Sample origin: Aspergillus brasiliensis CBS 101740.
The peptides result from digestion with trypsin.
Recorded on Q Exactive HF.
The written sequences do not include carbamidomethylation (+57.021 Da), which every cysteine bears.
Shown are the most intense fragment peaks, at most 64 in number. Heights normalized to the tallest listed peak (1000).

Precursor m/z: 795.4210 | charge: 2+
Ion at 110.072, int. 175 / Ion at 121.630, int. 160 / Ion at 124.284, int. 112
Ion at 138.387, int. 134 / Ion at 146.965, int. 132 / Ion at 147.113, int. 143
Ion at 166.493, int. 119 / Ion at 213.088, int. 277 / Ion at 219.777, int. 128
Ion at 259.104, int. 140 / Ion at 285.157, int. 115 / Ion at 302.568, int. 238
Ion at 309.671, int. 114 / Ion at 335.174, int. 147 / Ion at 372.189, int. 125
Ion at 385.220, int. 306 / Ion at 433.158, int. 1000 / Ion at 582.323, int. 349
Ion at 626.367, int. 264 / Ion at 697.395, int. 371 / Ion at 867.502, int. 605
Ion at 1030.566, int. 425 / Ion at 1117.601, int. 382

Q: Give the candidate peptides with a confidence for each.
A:
- IGNSTSYGLAAGIHTK - confident

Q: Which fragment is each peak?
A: y1 = 147.113; y3 = 385.220; y6 = 626.367; y7 = 697.395; y9 = 867.502; y10 = 1030.566; y11 = 1117.601; b3 = 285.157; b4 = 372.189; internal-GNS = 259.104; H immonium = 110.072

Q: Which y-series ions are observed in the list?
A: y1, y3, y6, y7, y9, y10 and y11.

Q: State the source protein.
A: Aldehyde dehydrogenase (ASPBRDRAFT_194438, A0A1L9UPC5), residues 416 to 431.